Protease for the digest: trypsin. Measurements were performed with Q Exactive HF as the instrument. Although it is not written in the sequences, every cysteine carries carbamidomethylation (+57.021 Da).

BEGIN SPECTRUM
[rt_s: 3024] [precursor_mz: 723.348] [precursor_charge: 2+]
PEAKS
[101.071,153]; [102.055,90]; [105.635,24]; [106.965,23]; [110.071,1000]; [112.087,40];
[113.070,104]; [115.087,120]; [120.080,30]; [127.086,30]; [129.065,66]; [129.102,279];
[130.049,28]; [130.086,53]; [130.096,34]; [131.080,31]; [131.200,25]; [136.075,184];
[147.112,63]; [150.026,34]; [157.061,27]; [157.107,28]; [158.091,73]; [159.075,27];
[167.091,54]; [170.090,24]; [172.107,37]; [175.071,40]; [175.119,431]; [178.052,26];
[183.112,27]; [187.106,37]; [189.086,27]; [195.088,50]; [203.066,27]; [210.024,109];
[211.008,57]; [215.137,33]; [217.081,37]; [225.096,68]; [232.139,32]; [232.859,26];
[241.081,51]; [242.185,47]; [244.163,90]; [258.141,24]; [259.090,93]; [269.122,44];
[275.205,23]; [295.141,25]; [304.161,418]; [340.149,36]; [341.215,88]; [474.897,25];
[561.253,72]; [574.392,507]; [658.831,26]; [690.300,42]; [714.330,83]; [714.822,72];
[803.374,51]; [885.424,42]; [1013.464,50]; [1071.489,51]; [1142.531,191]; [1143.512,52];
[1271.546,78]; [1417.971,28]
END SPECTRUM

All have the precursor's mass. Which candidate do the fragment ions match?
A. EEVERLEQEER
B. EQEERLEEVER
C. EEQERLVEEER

A (EEVERLEQEER). The b and y ion matches total 9 for A, 4 for B and 5 for C.

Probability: 0.99
Peak assignments: 175.119 [y1] | 304.161 [y2] | 561.253 [y4] | 690.300 [y5] | 803.374 [y6] | 658.831 [y10++] | 259.090 [b2] | 885.424 [b7] | 1013.464 [b8] | 1142.531 [b9] | 1271.546 [b10] | 157.107 [y1-H2O] | 158.091 [y1-NH3] | 1071.489 [y8-NH3] | 241.081 [b2-H2O] | 340.149 [b3-H2O] | 102.055 [a1] | 714.330 [precursor-H2O++] | 714.822 [precursor-NH3++] | 101.071 [imm Q] | 112.087 [imm R-NH3]